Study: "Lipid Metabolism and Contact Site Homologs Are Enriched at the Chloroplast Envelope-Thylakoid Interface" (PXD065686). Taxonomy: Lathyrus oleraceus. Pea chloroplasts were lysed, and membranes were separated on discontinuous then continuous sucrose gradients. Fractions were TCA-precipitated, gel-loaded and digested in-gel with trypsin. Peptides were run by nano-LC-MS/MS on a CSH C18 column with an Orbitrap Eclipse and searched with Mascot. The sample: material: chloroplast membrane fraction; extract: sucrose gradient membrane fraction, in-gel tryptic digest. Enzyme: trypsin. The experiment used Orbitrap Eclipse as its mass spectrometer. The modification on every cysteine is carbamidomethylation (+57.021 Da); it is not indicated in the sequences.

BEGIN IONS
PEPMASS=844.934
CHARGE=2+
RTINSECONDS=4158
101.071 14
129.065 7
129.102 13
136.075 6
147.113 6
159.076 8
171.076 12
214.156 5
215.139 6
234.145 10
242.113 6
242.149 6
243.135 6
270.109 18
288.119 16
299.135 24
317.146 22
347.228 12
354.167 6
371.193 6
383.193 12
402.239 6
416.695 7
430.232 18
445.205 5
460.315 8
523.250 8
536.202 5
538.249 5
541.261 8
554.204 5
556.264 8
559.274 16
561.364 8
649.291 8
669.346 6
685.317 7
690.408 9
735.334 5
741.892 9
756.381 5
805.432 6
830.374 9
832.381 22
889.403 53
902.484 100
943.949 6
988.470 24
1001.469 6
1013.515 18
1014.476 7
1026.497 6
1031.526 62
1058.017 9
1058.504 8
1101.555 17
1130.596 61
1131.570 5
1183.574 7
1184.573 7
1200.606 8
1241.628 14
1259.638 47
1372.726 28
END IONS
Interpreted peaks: y1+ at 147.113, y2+ at 234.145, y3+ at 347.228, y4+ at 460.315, y5+ at 561.364, y6+ at 690.408, y7+ at 805.432, y8+ at 902.484, y9+ at 1031.526, y10+ at 1130.596, y11+ at 1259.638, y12+ at 1372.726, b3+ at 317.146, b4+ at 430.232, b5+ at 559.274, y1-H2O+ at 129.102, y9-H2O+ at 1013.515, y11-H2O+ at 1241.628, y13-H2O++ at 741.892, b2-H2O+ at 171.076, b3-H2O+ at 299.135, b5-H2O+ at 541.261, int. QL-CO at 214.156, int. TI at 215.139, int. QL at 242.149, int. LE at 243.135, int. QLE at 371.193, int. PDETI at 556.264, int. PDETIL at 669.346, imm. Q at 101.071
Proposed sequence: STQLEVEPDETILSK
Reliability: 99%
Calculated monoisotopic mass: 1687.8516 Da | Explained intensity: 63% | Bond coverage: 12 of 14 | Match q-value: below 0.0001 | Protein match: Ferulic acid decarboxylase 1 (KIW84_046432, A0A9D5AY76) | Residues: 56-70 | Residues the ladder does not order: S1-Q3